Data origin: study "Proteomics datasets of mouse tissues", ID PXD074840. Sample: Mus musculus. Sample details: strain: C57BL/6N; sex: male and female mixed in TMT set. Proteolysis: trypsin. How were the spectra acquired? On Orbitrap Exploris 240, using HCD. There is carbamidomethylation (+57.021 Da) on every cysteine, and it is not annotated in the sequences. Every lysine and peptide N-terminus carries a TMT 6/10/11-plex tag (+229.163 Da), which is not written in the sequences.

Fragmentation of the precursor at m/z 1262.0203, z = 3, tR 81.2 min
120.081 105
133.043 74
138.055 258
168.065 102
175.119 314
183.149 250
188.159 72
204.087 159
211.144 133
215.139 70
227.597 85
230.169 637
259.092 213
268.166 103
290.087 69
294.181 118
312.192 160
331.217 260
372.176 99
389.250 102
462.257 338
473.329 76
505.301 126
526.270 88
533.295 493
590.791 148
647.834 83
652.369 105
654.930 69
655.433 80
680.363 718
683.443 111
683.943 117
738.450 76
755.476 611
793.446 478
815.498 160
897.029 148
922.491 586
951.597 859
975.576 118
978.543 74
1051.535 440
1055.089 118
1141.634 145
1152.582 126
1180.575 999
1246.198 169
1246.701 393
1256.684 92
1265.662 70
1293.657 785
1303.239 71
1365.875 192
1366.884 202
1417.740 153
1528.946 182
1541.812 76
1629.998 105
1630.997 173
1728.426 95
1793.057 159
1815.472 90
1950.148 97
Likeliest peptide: TMAFLEEELPITACGVYTYGKPVPGLVTLR
Confidence: 99%
Mods: only the fixed ones
Monoisotopic mass: 3783.0397 Da
Intensity explained: 85%
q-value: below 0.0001
From protein: Pregnancy zone protein (Pzp, Q61838)
Residues: 236-265
Labelled peaks:
| m/z | ion |
|---|---|
| 120.081 | imm F |
| 133.043 | imm C(cam) |
| 175.119 | y1 |
| 183.149 | int LP-28 |
| 211.144 | int LP |
| 215.139 | int IT |
| 230.169 | intact tag |
| 259.092 | int EE |
| 268.166 | int PGL |
| 294.181 | int PVP |
| 312.192 | int PIT |
| 331.217 | b1 |
| 372.176 | int LEE |
| 389.250 | y3 |
| 462.257 | b2 |
| 505.301 | a3 |
| 533.295 | b3 |
| 652.369 | a4 |
| 654.930 | y10^2 |
| 655.433 | y10^2 iso1 |
| 680.363 | b4 |
| 683.443 | y11^2 |
| 683.943 | y11^2 iso1 |
| 738.450 | y7-17 |
| 755.476 | y7 |
| 793.446 | b5 |
| 815.498 | y13^2 |
| 897.029 | y14^2 |
| 922.491 | b6 |
| 951.597 | y9 |
| 1051.535 | b7 |
| 1055.089 | y17^2 |
| 1152.582 | a8 |
| 1180.575 | b8 |
| 1246.198 | y21^2 |
| 1246.701 | y21^2 iso1 |
| 1265.662 | a9 |
| 1293.657 | b9 |
| 1365.875 | y11 |
| 1366.884 | y11 iso1 |
| 1528.946 | y12 |
| 1629.998 | y13 |
| 1630.997 | y13 iso1 |
| 1793.057 | y14 |